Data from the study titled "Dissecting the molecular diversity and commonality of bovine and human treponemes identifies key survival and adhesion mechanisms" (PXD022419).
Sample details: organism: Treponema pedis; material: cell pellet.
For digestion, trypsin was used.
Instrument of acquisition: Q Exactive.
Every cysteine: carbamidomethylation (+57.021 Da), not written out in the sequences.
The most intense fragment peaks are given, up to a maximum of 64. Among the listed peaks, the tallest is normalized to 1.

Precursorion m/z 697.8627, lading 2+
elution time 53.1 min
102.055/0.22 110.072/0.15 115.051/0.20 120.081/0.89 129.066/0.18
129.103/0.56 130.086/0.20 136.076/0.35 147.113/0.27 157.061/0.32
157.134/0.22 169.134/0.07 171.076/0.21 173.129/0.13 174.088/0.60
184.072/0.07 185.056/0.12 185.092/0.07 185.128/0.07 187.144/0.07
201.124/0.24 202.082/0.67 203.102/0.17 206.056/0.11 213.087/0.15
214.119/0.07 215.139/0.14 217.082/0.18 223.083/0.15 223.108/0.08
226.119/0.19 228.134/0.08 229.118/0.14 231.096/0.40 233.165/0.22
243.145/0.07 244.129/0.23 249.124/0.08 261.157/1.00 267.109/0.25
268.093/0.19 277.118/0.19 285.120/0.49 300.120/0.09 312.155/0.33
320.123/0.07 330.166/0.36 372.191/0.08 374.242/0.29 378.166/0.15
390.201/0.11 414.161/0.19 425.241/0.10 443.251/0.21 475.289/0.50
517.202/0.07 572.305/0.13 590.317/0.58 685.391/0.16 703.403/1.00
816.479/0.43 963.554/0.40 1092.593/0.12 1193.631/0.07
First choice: NSTEFILDTLNK
Certainty: 0.99
PTMs: none | Chemical formula: C61H99N15O22 | Cleavages seen: 10 of 11 | Protein: Sigma factor regulatory protein (TPE_1494, S6A8K5)
Peak assignments: Imm-E (102.055), Imm-F (120.081), y1-H2O (129.103), y1-NH3 (130.086), y1 (147.113), a2 (174.088), b2-H2O (184.072), b2-NH3 (185.056), internal-TL-CO (187.144), internal-LD-CO (201.124), b2 (202.082), internal-TE-CO (203.102), internal-TE-H2O (213.087), internal-TL (215.139), internal-DT (217.082), internal-LN (228.134), internal-LD (229.118), internal-TE (231.096), y2-H2O (243.145), y2-NH3 (244.129), internal-EF-CO (249.124), y2 (261.157), internal-EF (277.118), b3-H2O (285.120), internal-LDT-H2O (312.155), internal-LDT (330.166), internal-EFI-H2O (372.191), y3 (374.242), internal-TEF (378.166), internal-EFI (390.201), b4-H2O (414.161), internal-ILDT (443.251), y4 (475.289), y5-H2O (572.305), y5 (590.317), y6-H2O (685.391), y6 (703.403), y7 (816.479), y8 (963.554), y9 (1092.593), y10 (1193.631)